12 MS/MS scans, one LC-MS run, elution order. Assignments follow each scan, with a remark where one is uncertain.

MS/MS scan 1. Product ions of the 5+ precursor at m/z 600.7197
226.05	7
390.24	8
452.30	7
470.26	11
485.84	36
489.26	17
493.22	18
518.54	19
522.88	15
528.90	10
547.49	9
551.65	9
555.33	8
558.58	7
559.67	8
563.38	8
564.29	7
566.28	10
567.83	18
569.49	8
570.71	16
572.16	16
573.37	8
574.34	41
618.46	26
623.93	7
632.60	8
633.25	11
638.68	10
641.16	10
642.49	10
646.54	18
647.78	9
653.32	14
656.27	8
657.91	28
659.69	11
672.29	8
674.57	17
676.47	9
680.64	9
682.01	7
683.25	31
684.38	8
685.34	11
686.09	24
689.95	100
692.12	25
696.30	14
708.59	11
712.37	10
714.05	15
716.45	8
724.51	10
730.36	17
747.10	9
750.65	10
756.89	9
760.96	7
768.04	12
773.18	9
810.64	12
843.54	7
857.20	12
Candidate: DKKVVKLDC[+57.0215]SIEEYKKSMAKEVQSR picked at isotope +1
ID confidence: 0.99
Bond coverage: 7 of 24; Protein: Uncharacterized ABC transporter ATP-binding protein C16H5.08c (SPBC16H5.08c, O42943); Neutral mass: 2998.562 Da (M+1 peak)
Marked peaks: y3 at 390.24 | y4 at 489.26 | y5 at 618.46 | y9(2+) at 518.54 | y12(3+) at 485.84 | y14(2+) at 857.20 | b12(2+) at 708.59 | b13(2+) at 773.18 | b6-H2O at 680.64

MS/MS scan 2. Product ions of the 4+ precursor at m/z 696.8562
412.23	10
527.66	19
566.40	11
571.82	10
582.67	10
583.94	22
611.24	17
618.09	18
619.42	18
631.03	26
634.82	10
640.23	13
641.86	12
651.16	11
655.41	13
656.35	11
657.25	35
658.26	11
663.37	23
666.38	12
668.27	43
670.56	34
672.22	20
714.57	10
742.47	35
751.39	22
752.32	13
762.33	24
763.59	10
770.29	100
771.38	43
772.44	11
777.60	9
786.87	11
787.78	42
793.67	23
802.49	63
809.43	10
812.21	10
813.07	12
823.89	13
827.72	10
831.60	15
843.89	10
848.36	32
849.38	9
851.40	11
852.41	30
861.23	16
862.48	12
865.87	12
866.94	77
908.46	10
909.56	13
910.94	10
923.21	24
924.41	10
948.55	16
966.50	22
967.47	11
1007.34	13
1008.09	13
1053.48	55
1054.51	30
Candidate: DAEGRQIPGEKTTYAISGFVRSKGES picked at isotope +1
ID confidence: 0.99
Bond coverage: 7 of 25; Protein: Small ribosomal subunit protein eS21 (rps21, P05764); Neutral mass: 2783.396 Da (M+1 peak)
Marked peaks: y6 at 663.37 | y7 at 762.33 | y9 at 966.50 | y11(2+) at 583.94 | y14(2+) at 751.39 | b6 at 657.25 | b7 at 770.29 | b12(2+) at 641.86 | b15(2+) at 809.43 | b6-NH3 at 640.23 | y16(2+) or b16(2+) at 865.87 | b17(2+) or y8 at 909.56 | y10 or b10 at 1053.48 | b6 isotope at 658.26 | b7 isotope at 771.38 | y9 isotope at 967.47

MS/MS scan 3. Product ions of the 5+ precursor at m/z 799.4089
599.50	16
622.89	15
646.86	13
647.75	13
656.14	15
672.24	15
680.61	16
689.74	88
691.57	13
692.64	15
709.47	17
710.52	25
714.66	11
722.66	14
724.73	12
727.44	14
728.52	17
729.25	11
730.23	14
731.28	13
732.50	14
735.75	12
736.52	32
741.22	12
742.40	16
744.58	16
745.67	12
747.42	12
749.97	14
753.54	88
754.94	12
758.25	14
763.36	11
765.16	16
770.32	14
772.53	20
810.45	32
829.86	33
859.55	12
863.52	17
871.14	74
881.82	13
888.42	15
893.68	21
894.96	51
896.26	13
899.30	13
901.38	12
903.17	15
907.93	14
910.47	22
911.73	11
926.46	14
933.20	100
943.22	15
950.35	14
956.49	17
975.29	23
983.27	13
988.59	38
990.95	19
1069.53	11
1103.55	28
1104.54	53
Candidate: DDTPRGKEGIKLAFEKPEDFVLKPQREGGGNN[+0.9840]TYGK picked at isotope +1
ID confidence: 0.45
Lower-ranked matches: DDTPRGKEGIKLAFEKPEDFVLKPQREGGGN[+0.9840]NTYGK picked at isotope +1 (0.40)
Protein: Glutathione synthetase large chain (gsa1, P35669); Neutral mass: 3992.008 Da (M+1 peak)
Marked peaks (top candidate): y13(2+) at 689.74 | y15(2+) at 810.45 | y18(2+) at 990.95 | y20(3+) at 736.52 | y23(3+) at 871.14 | y24(3+) at 894.96 | b7 at 770.32 | b8 at 899.30 | b9 at 956.49 | b10 at 1069.53 | b11(2+) at 599.50 | b13(2+) at 691.57 | b16(2+) at 893.68 | b15(2+) or b22(3+) at 829.86

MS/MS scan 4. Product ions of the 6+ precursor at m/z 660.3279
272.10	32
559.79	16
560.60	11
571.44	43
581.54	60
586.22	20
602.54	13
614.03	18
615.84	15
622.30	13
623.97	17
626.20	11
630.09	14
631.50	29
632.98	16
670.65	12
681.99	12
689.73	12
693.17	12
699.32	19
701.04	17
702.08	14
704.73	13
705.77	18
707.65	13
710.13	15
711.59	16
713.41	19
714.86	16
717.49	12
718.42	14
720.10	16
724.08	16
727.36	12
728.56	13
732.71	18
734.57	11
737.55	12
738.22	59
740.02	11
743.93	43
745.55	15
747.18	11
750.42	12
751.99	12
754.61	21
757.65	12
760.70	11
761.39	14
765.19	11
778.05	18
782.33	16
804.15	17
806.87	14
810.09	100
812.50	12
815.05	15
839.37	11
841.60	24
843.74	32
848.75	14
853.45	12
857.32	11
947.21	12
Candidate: DKVRALEESNYELEGKIKEWYEKHGNSHQGEPR picked at isotope +1
ID confidence: 0.75
Lower-ranked matches: DKVRALEESN[+0.9840]YELEGKIKEWYEKHGNSHQGEPR (0.15)
The extra dalton could be deamidation or an isotope peak.
Protein: Keratin, type I cytoskeletal 10 (KRT10, P13645); Neutral mass: 3955.924 Da (M+1 peak)
Marked peaks (top candidate): y2 at 272.10 | y5 at 586.22 | y7 at 810.09 | b7 at 812.50

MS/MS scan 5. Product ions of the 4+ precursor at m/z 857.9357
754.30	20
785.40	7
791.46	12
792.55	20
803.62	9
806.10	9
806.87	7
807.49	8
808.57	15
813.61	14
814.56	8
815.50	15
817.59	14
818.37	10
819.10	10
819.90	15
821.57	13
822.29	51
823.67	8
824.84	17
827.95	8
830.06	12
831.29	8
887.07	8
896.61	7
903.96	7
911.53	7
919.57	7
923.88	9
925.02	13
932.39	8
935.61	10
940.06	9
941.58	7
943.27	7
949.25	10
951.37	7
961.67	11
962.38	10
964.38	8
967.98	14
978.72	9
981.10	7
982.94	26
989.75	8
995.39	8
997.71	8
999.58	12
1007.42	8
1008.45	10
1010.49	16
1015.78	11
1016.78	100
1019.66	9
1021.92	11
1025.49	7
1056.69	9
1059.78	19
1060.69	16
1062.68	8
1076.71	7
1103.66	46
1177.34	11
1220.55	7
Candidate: DKAKESC[+57.0215]LGSFSSPSVNARTHNLVGTFKFVSG picked at isotope +1
ID confidence: 0.60
Lower-ranked matches: DKAKESC[+57.0215]LGSFSSPSVN[+0.9840]ARTHNLVGTFKFVSG (0.30); DKAKESC[+57.0215]LGSFSSPSVNARTHN[+0.9840]LVGTFKFVSG (0.10)
The extra dalton could be deamidation or an isotope peak.
Protein: Probable mitochondrial import receptor subunit tom70 (tom70, O14217); Neutral mass: 3427.714 Da (M+1 peak)
Marked peaks (top candidate): y7 at 785.40 | y9 at 941.58 | y20(2+) at 1059.78 | b8 at 932.39

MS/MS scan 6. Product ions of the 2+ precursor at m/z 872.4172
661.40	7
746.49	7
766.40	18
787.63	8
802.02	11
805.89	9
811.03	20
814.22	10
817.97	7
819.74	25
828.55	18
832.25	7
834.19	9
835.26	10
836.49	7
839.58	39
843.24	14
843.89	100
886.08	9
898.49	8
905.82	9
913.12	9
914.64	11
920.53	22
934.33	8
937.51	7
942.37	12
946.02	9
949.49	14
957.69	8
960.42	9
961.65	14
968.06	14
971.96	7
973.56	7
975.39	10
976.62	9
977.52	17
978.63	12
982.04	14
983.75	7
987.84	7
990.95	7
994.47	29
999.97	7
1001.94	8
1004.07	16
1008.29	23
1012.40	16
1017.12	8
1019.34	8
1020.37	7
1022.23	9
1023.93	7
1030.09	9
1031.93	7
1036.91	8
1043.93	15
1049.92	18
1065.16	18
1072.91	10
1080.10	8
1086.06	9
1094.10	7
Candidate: DLKSAFNSNPSSFLES picked at isotope +1
ID confidence: 0.40
Neutral mass: 1742.820 Da (M+1 peak)
Marked peaks: y7 at 766.40 | b9 at 977.52 | b9-NH3 at 960.42 | b9 isotope at 978.63

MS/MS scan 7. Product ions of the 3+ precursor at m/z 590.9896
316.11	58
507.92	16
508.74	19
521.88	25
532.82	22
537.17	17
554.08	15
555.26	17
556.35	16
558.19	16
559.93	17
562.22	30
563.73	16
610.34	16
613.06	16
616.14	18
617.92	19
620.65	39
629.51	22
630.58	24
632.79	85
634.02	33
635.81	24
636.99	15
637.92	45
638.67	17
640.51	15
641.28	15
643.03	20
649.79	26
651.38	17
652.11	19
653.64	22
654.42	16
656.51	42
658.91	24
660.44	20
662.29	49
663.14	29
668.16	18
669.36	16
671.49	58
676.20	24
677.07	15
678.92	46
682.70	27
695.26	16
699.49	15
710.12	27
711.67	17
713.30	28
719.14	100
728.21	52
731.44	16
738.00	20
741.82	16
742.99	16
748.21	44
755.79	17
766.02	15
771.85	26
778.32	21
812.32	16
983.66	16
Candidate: DILGEEIGSKVVTIPAE picked at isotope +1
ID confidence: 0.30
Neutral mass: 1769.947 Da (M+1 peak)
Marked peaks: y3 at 316.11 | y6 at 629.51 | b10(2+) at 521.88 | b12(2+) at 620.65 | b13(2+) at 671.49 | b14-H2O(2+) at 719.14 | b14(2+) or y7 at 728.21

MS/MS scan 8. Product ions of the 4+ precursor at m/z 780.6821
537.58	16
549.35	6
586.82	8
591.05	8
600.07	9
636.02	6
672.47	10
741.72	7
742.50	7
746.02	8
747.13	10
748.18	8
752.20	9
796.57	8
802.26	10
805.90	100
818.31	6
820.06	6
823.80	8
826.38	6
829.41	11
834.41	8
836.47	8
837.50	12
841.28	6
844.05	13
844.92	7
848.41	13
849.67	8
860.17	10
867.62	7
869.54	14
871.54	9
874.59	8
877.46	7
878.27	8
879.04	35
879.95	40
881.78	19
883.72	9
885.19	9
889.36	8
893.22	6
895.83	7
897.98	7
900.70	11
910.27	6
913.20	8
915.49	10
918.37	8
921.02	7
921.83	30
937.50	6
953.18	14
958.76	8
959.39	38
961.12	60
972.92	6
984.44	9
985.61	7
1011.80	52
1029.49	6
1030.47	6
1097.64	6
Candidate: DQINRPIFLTYFPLEIKSFYMKRVV picked at isotope +2
ID confidence: 0.99
Bond coverage: 8 of 24; Protein: Probable asparagine--tRNA ligase, cytoplasmic (nrs1, O94567); Neutral mass: 3118.699 Da (M+2 peak)
Marked peaks: y8 at 1029.49 | y13(2+) at 805.90 | y13(3+) at 537.58 | y14(2+) at 879.04 | b7 at 837.50 | b8 at 984.44 | b9 at 1097.64 | b10(2+) at 600.07 | b14(2+) at 860.17 | b12-H2O(2+) at 746.02 | b8 isotope at 985.61

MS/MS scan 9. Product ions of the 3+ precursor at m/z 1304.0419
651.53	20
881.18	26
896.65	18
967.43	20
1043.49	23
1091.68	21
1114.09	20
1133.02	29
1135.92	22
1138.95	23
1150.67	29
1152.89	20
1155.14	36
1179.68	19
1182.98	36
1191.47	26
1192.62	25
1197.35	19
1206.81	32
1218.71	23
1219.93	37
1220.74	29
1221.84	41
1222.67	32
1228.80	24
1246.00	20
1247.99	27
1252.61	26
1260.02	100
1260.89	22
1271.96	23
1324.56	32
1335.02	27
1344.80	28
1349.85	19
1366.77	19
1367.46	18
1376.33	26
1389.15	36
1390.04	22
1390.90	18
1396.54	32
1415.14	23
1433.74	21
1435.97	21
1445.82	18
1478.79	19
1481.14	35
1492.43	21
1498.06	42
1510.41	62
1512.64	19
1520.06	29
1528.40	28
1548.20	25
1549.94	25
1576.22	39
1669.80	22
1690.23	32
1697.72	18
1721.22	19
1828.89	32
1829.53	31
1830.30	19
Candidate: DHPYFVGVQYHPEYLSKPLKPSPPIFGLVAASAGLL picked at isotope +2
ID confidence: 0.40
Lower-ranked matches: DHPYFVGVQ[+0.9840]YHPEYLSKPLKPSPPIFGLVAASAGLL picked at isotope +1 (0.05)
The extra dalton could be deamidation or an isotope peak.
Neutral mass: 3909.104 Da (M+2 peak)
Marked peaks (top candidate): y13 at 1228.80 | y27(2+) at 1433.74 | y32(3+) at 1133.02 | y34(2+) at 1828.89 | b9 at 1043.49 | b10 at 1206.81 | b19(2+) at 1135.92 | b24(2+) at 1389.15 | b25(2+) at 1445.82 | b27(2+) at 1548.20 | b35(3+) at 1260.02 | b26-H2O(2+) at 1510.41

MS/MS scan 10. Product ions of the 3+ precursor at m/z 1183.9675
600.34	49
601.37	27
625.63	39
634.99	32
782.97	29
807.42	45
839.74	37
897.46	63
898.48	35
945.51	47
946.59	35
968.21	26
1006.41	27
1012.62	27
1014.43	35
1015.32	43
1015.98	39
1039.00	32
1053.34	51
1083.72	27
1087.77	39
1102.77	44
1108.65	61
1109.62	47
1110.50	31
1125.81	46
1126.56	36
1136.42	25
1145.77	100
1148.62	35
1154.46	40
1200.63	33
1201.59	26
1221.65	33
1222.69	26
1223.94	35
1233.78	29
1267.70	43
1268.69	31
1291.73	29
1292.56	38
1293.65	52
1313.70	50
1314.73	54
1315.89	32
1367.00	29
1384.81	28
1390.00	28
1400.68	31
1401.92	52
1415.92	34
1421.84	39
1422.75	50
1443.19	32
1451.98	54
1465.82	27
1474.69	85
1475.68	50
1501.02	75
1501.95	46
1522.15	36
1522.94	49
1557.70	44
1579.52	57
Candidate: DHC[+57.0215]YLQLSHLPAEILKERLPGISETAAIFAGV picked at isotope +1
ID confidence: 0.90
Bond coverage: 10 of 31; Protein: Probable succinate dehydrogenase [ubiquinone] flavoprotein subunit, mitochondrial (sdh1, Q9UTJ7); Neutral mass: 3548.881 Da (M+1 peak)
Marked peaks: y26(2+) at 1367.00 | b9 at 1154.46 | b10 at 1267.70 | b13(2+) at 782.97 | b18(2+) at 1102.77 | b22(2+) at 1292.56 | b24(2+) at 1400.68 | b25(3+) at 968.21 | b27(2+) at 1522.15 | b30(3+) at 1125.81 | b9-H2O at 1136.42 | b10 isotope at 1268.69

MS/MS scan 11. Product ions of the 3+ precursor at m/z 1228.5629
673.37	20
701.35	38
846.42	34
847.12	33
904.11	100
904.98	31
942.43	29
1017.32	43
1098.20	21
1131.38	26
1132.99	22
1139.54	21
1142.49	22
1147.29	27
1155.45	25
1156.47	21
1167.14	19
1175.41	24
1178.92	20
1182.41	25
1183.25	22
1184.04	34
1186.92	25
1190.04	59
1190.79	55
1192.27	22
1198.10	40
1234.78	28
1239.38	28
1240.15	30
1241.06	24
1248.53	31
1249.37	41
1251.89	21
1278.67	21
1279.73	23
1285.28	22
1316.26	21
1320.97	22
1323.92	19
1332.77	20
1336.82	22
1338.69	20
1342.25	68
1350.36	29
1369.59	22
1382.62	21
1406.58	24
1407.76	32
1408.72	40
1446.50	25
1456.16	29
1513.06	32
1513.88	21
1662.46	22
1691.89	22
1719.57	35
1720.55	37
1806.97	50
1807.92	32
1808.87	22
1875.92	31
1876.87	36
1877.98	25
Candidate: DTRSGALPWFFEHFDPENYSVWKVDYSYPE picked at isotope +2
ID confidence: 0.80
Lower-ranked matches: DTRSGALPWFFEHFDPEN[+0.9840]YSVWKVDYSYPE picked at isotope +1 (0.05)
The extra dalton could be deamidation or an isotope peak.
Protein: Elongation factor 1-gamma (tef3, P40921); Neutral mass: 3682.667 Da (M+2 peak)
Marked peaks (top candidate): y15 at 1875.92 | b7 at 701.35 | b11 at 1278.67 | b12 at 1407.76 | b14 at 1691.89 | b14(2+) at 846.42 | b15 at 1806.97 | b15(2+) at 904.11 | b17(2+) at 1017.32 | b19(2+) at 1155.45 | b21(2+) at 1248.53 | b25(2+) at 1513.06 | b28(2+) at 1719.57 | b22-H2O(2+) at 1332.77 | b24-H2O(2+) at 1446.50 | y29(3+) or b20-H2O(2+) at 1190.04 | b15 isotope at 1807.92 | y15 isotope at 1876.87

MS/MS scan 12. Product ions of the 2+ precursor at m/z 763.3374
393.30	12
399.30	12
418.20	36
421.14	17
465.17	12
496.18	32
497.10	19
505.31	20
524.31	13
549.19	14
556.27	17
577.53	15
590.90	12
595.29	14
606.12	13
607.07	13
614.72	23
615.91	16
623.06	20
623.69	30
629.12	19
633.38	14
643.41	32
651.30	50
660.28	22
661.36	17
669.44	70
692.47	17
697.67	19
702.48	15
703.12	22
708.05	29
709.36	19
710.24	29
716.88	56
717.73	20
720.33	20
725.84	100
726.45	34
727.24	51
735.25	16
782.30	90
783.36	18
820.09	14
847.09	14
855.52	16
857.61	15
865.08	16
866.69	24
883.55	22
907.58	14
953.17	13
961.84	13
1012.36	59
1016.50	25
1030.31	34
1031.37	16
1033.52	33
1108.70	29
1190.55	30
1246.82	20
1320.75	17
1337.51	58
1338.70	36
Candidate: [+42.0106]-DLFSNYTFC[+57.0215]FLG
ID confidence: 0.85
Bond coverage: 8 of 11; Protein: Probable transketolase (SPBC2G5.05, Q9URM2); Neutral mass: 1524.660 Da
Marked peaks: y4 at 496.18 | y5 at 643.41 | y7 at 907.58 | y9 at 1108.70 | b3 at 418.20 | b4 at 505.31 | b6 at 782.30 | b7 at 883.55 | b8 at 1030.31 | b9 at 1190.55 | b10 at 1337.51 | b8-H2O at 1012.36 | b6 isotope at 783.36 | b8 isotope at 1031.37 | b10 isotope at 1338.70

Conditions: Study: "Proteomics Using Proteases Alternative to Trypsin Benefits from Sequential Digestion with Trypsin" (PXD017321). Sample source (organism): Schizosaccharomyces pombe OY26. Sample details: strain: oy26; material: whole cell lysate; extract: in-gel digest with AspN. Peptides were produced with Asp-N as the protease. Mass spectrometer LTQ Orbitrap Elite, fragmentation CID. Fragment masses are of low resolution, good to about 0.5 m/z.